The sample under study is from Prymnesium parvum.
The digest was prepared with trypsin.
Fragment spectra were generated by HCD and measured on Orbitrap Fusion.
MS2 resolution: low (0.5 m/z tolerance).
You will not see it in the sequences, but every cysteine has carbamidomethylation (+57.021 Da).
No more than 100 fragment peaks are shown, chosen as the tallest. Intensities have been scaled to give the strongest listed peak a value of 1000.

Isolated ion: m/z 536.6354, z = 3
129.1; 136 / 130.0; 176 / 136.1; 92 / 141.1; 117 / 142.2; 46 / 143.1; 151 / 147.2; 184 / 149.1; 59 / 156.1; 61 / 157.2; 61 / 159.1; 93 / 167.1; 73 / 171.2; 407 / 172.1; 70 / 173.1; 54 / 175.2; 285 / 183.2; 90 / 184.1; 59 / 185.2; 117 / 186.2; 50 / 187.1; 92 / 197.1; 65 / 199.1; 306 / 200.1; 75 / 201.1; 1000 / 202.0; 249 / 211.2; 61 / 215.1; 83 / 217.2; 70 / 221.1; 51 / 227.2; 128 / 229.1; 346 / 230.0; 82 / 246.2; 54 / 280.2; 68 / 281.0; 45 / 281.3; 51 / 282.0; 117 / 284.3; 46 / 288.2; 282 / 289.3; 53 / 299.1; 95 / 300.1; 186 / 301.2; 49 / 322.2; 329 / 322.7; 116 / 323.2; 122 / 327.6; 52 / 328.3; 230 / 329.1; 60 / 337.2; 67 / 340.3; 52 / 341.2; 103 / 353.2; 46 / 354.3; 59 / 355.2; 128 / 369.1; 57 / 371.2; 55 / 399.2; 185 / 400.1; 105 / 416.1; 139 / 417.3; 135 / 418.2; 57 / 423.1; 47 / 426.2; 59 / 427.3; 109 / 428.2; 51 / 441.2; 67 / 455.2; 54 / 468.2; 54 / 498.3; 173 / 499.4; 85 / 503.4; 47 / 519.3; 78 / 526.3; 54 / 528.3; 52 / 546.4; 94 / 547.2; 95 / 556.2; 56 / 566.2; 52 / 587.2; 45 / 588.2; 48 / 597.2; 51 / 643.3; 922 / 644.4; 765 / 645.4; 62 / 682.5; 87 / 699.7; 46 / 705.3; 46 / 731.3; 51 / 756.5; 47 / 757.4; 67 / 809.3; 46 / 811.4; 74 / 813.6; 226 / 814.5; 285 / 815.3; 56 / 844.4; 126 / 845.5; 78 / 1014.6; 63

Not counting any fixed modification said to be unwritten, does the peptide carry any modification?
No, none to report.

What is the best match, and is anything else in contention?
VVEVAPSIGLPEELR
Assignment confidence: very high
Other candidates: none

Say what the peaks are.
a2 = 171.2 | y1 = 175.2 | b2 = 199.1 | y2 = 288.2 | a3 = 300.1 | y5(2+) = 322.2 | b3 = 328.3 | y3 = 417.3 | b4 = 427.3 | b5 = 498.3 | y4-H2O = 528.3 | y4 = 546.4 | y5 = 643.3 | b7 = 682.5 | y6 = 756.5 | y7 = 813.6

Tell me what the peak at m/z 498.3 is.
At m/z 498.3 the ion is b5, which denotes the first 5 residues (VVEVA), charge 1+.

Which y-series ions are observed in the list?
y1, y2, y3, y4, y5, y6 and y7.